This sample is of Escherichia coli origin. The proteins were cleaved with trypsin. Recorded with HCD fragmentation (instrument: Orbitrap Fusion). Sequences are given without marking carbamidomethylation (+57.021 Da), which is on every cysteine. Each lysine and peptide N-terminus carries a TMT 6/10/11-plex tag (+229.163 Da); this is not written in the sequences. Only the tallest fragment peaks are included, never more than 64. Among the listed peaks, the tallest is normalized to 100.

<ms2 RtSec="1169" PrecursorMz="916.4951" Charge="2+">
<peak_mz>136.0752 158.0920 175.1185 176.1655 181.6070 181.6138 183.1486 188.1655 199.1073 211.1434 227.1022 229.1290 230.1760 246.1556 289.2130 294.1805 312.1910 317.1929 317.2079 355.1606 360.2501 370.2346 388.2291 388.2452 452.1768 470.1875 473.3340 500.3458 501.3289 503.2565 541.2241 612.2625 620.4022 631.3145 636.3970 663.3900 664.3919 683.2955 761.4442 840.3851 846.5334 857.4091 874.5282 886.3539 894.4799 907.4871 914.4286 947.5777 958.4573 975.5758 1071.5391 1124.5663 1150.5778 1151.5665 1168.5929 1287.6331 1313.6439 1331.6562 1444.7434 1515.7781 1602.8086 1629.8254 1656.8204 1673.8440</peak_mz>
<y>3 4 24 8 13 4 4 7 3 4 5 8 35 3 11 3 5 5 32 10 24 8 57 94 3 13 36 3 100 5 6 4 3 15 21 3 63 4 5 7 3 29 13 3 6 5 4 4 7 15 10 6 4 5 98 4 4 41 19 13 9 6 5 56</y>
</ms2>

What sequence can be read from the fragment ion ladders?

The precursor's neutral mass is 1830.976 Da, given m/z 916.4951 and charge 2+.

y ions in order from the C-terminus, measured from water plus a proton (19.018):
y1 175.1185: +156.1007 = R
y2 246.1556: +71.0371 = A
y3 317.1929: +71.0373 = A
y4 388.2291: +71.0362 = A
y5 503.2565: +115.0274 = D
y6 631.3145: +128.0580 = Q
y8 857.4091: +226.0946 = a gap that may be E + P (this step gives no order)
y9 958.4573: +101.0482 = T
y10 1071.5391: +113.0818 = L/I
y11 1168.5929: +97.0538 = P
y12 1331.6562: +163.0633 = Y
Spacing between the final y ion and MH+: 500.33 = a stretch that the mass alone does not identify

In the b series, reading runs from the N-terminus and begins at a proton (1.007):
b? 501.3289: +500.3216 = a stretch that the mass alone does not identify
b? 664.3919: +163.0630 = Y
b? 761.4442: +97.0523 = P
b? 874.5282: +113.0840 = L/I
b? 975.5758: +101.0476 = T
b? 1444.7434: +469.1676 = a stretch that the mass alone does not identify
b? 1515.7781: +71.0347 = A
Gap from the last b ion to MH+ - H2O: 298.19 = a stretch that the mass alone does not identify

These singly charged ions give only part of the sequence: [500.3216 Da]YPLT[226.0946 Da]QDAAAR. Mass does not tell L from I, so L stands for either.

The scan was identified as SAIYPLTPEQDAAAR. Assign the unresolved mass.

(+229.16)-SAI weighs 500.316, for the gap of 500.3216.
PE weighs 226.095, for the gap of 226.0946.
Whole peptide: calculated 1830.968 Da, measured 1830.976.

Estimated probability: 0.99
Matched peaks: y1 = 175.1185 | y2 = 246.1556 | y3 = 317.1929 | y4 = 388.2291 | y5 = 503.2565 | y6 = 631.3145 | y8 = 857.4091 | y9 = 958.4573 | y10 = 1071.5391 | y11 = 1168.5929 | y12 = 1331.6562 | b3 = 501.3289 | b4 = 664.3919 | b5 = 761.4442 | b6 = 874.5282 | b7 = 975.5758 | b11 = 1444.7434 | b12 = 1515.7781 | y1-NH3 = 158.0920 | y2-NH3 = 229.1290 | y8-NH3 = 840.3851 | y11-H2O = 1150.5778 | y11-NH3 = 1151.5665 | y12-H2O = 1313.6439 | a7 = 947.5777 | precursor-H2O^2 = 907.4871 | int(PL-CO) = 183.1486 | int(TP) = 199.1073 | int(PL) = 211.1434 | int(PE) = 227.1022 | int(PLT-H2O) = 294.1805 | int(PLT) = 312.1910 | int(PEQ) = 355.1606 | int(PEQD) = 470.1875 | int(PEQDA) = 541.2241 | int(PEQDAA) = 612.2625 | imm. Y = 136.0752